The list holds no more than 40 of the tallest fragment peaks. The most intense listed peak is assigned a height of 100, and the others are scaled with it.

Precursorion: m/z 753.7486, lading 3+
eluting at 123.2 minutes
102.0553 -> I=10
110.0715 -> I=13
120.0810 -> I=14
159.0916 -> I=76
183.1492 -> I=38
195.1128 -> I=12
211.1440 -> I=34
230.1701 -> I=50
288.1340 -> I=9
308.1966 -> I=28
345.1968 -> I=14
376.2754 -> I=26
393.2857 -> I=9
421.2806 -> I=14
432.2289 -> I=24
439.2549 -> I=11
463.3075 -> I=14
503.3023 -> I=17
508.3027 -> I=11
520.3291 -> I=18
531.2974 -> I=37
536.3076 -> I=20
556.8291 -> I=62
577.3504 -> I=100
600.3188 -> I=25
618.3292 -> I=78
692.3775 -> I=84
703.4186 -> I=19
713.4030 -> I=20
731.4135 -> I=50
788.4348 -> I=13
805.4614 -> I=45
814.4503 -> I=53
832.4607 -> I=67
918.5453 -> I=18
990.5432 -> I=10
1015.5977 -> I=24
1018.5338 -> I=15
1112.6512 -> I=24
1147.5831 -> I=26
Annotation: [(376.2754, "y1+ +K[+229.1629]"), (463.3075, "y2+ +S"), (520.3291, "y3+ +G"), (577.3504, "y4+ +G"), (692.3775, "y5+ +D"), (805.4614, "y6+ +L"), (918.5453, "y7+ +L"), (1015.5977, "y8+ +P"), (508.3027, "y8++"), (1112.6512, "y9+ +P"), (556.8291, "y9++"), (345.1968, "b1+ +[+229.1629]-D"), (432.2289, "b2+ +S"), (531.2974, "b3+ +V"), (618.3292, "b4+ +S"), (731.4135, "b5+ +I"), (832.4607, "b6+ +T"), (1018.5338, "b7+ +W"), (1147.5831, "b8+ +E"), (788.4348, "y6-NH3+"), (600.3188, "b4-H2O+"), (713.4030, "b5-H2O+"), (814.4503, "b6-H2O+"), (503.3023, "a3+"), (703.4186, "a5+"), (990.5432, "a7+"), (183.1492, "int PL-CO"), (195.1128, "int PP"), (211.1440, "int PL"), (288.1340, "int TW"), (308.1966, "int PPL"), (421.2806, "int PPLL"), (439.2549, "int PLLD"), (536.3076, "int PPLLD"), (102.0553, "E immonium"), (159.0916, "W immonium"), (230.1701, "tag ion")]
Call: [+229.1629]-DSVSITWEPPLLDGGSK[+229.1629]
Confidence: confident, 99%
Theoretical neutral mass: 2258.2200 Da; Precursor error: +1.8 ppm; Explained intensity: 97%; Residues whose order the peaks leave open: none

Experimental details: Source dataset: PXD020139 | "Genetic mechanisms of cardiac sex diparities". organism=Mus musculus. The study examines sex differences in mouse heart proteomes across the genetically diverse Collaborative Cross founder strains, in four core genotypes mice separating hormonal from chromosomal effects, and in embryonic day 9.5 hearts. Adult hearts were quantified with TMT 10-plex sets mixing sexes and strains or genotypes; embryonic hearts were analysed label-free. Conditions of this sample: material: heart; mixed conditions: sexes and strains or genotypes in one TMT set; fraction: 3. Peptides were generated by digestion with trypsin. Fragmentation was carried out by HCD, with Q Exactive HF as the instrument.